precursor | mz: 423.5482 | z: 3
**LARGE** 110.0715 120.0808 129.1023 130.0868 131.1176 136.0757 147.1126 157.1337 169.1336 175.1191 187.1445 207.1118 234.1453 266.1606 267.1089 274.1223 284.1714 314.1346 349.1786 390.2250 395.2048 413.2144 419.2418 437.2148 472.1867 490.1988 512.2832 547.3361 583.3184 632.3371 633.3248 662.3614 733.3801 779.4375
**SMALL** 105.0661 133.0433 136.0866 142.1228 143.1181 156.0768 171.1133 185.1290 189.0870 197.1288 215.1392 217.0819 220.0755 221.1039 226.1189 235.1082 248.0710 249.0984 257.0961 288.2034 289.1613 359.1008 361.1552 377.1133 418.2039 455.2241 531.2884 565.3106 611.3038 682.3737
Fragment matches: y1+ +K = 147.1126 | y2+ +H = 284.1714 | y3+ +E = 413.2144 | y3++ = 207.1118 | y4+ +V = 512.2832 | y5+ +A = 583.3184 | y7+ +PV = 779.4375 | y7++ = 390.2250 | b2+ +LC[Carbamidomethyl] = 274.1223 | b3+ +S = 361.1552 | b4+ +E = 490.1988 | y1-H2O+ = 129.1023 | y1-NH3+ = 130.0868 | y2-H2O+ = 266.1606 | y3-H2O+ = 395.2048 | y5-H2O+ = 565.3106 | b4-H2O+ = 472.1867 | internal SEP = 314.1346 | internal C[Carbamidomethyl]SE-H2O = 359.1008 | internal C[Carbamidomethyl]SE = 377.1133 | internal AVEH = 437.2148 | H immonium = 110.0715 | C(cam) immonium = 133.0433
Plausible peptides: {"LC[Carbamidomethyl]SEPVAVEHK": 0.99}
Modified residues: carbamidomethylation on C2; Monoisotopic mass: 1267.6231 Da; Share of listed intensity explained: 47%; Backbone bonds with an ion: 8 of 10; Protein match: NADP-dependent oxidoreductase domain-containing protein (DPMN_014309, A0A9D4S3C2); Location: 304-314; Species: Dreissena polymorpha; Residues the ladder does not order: L1-C2, P5-V6

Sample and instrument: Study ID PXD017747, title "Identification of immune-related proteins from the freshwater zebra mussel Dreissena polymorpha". The analysed material came from Dreissena polymorpha. The digest was prepared with trypsin. The instrument was Q Exactive HF.